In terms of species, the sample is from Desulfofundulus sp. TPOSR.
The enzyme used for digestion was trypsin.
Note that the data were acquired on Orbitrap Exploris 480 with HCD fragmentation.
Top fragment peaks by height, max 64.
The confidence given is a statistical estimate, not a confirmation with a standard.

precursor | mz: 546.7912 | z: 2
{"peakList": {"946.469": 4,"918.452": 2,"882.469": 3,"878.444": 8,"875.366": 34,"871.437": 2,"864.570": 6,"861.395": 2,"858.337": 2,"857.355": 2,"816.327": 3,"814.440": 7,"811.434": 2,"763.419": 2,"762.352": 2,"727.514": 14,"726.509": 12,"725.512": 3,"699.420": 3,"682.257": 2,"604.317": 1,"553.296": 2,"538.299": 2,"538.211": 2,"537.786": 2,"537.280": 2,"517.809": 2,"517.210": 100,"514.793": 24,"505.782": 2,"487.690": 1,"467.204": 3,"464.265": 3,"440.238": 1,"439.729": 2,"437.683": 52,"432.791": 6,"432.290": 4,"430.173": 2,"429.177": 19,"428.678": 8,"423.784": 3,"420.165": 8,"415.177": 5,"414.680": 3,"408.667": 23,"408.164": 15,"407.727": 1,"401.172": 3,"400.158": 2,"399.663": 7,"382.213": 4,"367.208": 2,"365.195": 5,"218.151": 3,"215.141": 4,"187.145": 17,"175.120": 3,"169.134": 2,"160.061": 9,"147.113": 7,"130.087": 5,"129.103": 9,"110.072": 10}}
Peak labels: 147.11 -> y1 +K, 218.15 -> y2 +A, 763.42 -> y6, 382.21 -> y6²⁺, 878.44 -> y7 +D, 439.73 -> y7²⁺, 215.14 -> b2 +TL, 762.35 -> b6, 946.47 -> b8 +LA, 129.10 -> y1-H2O, 130.09 -> y1-NH3, 699.42 -> y6-CH4SO, 407.73 -> y7-CH4SO²⁺, 811.43 -> b7-CH4SO, 882.47 -> b8-CH4SO, 187.15 -> a2, 514.79 -> parent-CH4SO²⁺, 537.79 -> parent-H2O²⁺
Best candidate: TLDM[Oxidation]RELAK
Probability: 90%
Mods: oxidation on M4
Chemical formula: C45H81N13O16S
Calculated mass: 1091.5645 Da
Precursor error: +3.1 ppm
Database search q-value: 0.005
Source protein: 3-isopropylmalate dehydratase small subunit (leuD, A0A1M6IT39)